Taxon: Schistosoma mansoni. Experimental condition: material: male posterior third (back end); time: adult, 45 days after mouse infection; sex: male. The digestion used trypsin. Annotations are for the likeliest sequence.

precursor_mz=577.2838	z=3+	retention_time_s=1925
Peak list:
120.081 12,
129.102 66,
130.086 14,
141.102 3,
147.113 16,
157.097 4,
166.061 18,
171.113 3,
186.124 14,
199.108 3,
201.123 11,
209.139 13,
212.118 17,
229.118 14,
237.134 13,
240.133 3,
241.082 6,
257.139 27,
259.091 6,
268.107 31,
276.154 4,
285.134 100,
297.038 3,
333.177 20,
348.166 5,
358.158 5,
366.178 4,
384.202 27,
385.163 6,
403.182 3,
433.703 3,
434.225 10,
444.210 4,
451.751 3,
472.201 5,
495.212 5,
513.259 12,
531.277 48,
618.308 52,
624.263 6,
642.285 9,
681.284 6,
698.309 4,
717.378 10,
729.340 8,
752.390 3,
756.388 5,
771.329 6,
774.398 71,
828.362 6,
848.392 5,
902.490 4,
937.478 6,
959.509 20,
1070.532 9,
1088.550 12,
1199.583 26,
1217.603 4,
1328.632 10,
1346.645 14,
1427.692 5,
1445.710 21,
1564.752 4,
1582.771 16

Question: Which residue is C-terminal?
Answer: Lysine, K.

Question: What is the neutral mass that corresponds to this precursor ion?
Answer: M = (m/z − 1.00728) × 3 = 1728.830 Da.

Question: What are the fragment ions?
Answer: 147.11 [y1 +K] | 276.15 [y2 +E] | 333.18 [y3 +G] | 434.23 [y4 +T] | 531.28 [y5 +P] | 618.31 [y6 +S] | 717.38 [y7 +V] | 774.40 [y8 +G] | 902.49 [y9 +K] | 451.75 [y9^2+] | 959.51 [y10 +G] | 1088.55 [y11 +E] | 1217.60 [y12 +E] | 1346.65 [y13 +E] | 1445.71 [y14 +V] | 1582.77 [y15 +H] | 285.13 [b2 +FH] | 384.20 [b3 +V] | 642.29 [b5 +EE] | 771.33 [b6 +E] | 129.10 [y1-H2O] | 130.09 [y1-NH3] | 756.39 [y8-H2O] | 1328.63 [y13-H2O] | 1427.69 [y14-H2O] | 1564.75 [y15-H2O] | 257.14 [a2] | 157.10 [int. GV] | 171.11 [int. PT-CO] | 186.12 [int. GK] | 199.11 [int. PT] | 201.12 [int. VE-CO] | 209.14 [int. HV-CO] | 229.12 [int. VE] | 237.13 [int. HV] | 241.08 [int. EE-H2O] | 259.09 [int. EE] | 348.17 [int. HVE-H2O] | 358.16 [int. VEE] | 366.18 [int. HVE] | 444.21 [int. EEGK] | 120.08 [Imm-F]

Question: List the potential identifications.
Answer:
#1 FHVEEEGKGVSPTGEK (near certain, 99%)

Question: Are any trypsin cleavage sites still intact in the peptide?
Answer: The count is 1, after K8.

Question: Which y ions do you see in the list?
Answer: y1, y2, y3, y4, y5, y6, y7, y8, y9, y10, y11, y12, y13, y14 and y15.

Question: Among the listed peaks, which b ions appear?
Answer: b2, b3, b5 and b6.

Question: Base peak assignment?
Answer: Ion: b2. m/z: 285.134. Corresponds to the first 2 residues (FH), charge 1+.